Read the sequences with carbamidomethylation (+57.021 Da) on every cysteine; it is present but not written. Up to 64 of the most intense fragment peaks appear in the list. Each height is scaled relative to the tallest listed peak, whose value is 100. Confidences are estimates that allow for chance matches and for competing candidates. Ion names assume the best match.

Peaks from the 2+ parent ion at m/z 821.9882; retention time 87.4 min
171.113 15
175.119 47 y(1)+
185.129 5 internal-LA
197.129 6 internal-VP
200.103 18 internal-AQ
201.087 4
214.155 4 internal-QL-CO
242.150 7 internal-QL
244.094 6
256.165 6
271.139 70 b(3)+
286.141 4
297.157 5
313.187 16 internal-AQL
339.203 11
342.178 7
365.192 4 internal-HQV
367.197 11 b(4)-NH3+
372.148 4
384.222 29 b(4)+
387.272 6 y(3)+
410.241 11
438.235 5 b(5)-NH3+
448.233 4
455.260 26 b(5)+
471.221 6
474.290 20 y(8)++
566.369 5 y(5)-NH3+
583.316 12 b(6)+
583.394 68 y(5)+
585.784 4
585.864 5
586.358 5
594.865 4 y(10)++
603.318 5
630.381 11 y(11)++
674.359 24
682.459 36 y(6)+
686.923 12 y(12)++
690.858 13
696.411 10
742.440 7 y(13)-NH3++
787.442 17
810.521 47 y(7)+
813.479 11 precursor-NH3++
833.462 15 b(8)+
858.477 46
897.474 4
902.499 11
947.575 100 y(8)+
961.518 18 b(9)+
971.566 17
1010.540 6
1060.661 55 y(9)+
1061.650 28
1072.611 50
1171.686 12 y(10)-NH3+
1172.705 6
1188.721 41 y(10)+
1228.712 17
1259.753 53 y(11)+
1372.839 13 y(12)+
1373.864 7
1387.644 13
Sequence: AAQLAQLHQVPVLVR
Chance of being right: 0.99
Could also be: -
Modified residues: none
Chemical formula: C74H127N23O19
Intensity explained: 68%
Backbone bonds with an ion: 10 of 14
Source protein: Chromosome partitioning protein parB (parB, Q5LWG0)
Residues: 97-111
Species: Ruegeria pomeroyi
Order taken from the database: A1-Q3, P11-V12, L13-V14
Looks chimeric with: VADQGVTIAIANSGGLR, charge 2, m/z 821.45; its peaks: b(2)+ 171.113, b(3)+ 286.141, b(5)+ 471.221, y(6)+ 603.318, y(7)+ 674.359, y(8)+ 787.442, y(9)+ 858.477, y(10)+ 971.566, y(11)+ 1072.611

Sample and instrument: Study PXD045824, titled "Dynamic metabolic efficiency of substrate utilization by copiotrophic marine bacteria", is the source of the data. Species in the dataset: Alteromonas macleodii and Ruegeria pomeroyi DSS-3. Recorded for this sample: strain: DSS-3; material: cells; medium: acetate. The proteins were cleaved with trypsin. Data were collected on Orbitrap Fusion.